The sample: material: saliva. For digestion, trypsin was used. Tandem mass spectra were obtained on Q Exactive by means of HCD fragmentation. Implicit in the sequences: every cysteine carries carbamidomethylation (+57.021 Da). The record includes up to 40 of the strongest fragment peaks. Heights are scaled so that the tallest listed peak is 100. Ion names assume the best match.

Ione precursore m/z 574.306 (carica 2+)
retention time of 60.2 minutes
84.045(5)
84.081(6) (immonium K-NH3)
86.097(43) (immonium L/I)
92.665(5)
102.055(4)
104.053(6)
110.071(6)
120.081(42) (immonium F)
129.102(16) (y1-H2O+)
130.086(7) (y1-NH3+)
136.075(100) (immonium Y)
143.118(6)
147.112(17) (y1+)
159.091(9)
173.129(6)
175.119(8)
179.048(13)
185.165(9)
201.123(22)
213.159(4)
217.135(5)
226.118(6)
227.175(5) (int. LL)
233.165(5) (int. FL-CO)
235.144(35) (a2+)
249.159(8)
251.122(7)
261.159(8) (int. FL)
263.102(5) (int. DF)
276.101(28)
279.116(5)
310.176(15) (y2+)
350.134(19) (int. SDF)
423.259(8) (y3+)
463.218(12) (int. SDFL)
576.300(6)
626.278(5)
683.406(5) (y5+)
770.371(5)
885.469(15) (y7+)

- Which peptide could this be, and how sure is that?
  VYSDFLLYK
Conf.: 99%